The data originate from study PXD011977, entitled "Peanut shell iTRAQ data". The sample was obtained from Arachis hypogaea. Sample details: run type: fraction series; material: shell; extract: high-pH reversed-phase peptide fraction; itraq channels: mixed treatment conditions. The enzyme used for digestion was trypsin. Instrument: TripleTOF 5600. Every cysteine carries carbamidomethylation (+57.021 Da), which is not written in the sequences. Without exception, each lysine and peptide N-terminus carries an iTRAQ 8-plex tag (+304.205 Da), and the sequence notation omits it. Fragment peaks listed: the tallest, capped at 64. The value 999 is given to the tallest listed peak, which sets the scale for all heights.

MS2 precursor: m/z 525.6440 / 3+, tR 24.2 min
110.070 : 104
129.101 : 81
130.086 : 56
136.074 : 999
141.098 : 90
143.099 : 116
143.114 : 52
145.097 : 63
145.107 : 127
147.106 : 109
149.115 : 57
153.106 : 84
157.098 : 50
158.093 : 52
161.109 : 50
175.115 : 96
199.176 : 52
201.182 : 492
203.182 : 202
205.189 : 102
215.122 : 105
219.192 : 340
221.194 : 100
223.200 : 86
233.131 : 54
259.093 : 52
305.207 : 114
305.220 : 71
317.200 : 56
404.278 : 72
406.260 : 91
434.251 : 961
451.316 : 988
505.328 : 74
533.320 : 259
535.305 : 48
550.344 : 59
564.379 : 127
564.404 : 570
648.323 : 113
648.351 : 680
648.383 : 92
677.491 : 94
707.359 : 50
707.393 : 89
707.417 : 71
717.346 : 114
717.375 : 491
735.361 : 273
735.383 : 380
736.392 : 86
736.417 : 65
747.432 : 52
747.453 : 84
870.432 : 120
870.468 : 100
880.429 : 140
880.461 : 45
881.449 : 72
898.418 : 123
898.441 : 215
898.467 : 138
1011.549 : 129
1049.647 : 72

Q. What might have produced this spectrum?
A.
* EVDSYLLK: very high, 99%

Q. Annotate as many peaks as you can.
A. immonium Y (136.074), y1 (451.316), b1 (434.251), b3 (648.351), y2 (564.404), b4-H2O (717.375), b4 (735.383), b2 (533.320), b5 (898.441), b5-H2O (880.429), b6 (1011.549), y3 (677.491), a1 (406.260), b4 isotope (736.392), a2 (505.328)

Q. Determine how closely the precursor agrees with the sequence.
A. Calc. m/z 525.6465, error -4.8 ppm.

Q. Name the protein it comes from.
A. Bet v I/Major latex protein domain-containing protein (Ahy_A07g031745, A0A445C4W0), residues 144 to 151.

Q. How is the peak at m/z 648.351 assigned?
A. For m/z 648.351, the assignment is b3: the first 3 residues (EVD), charge 1+.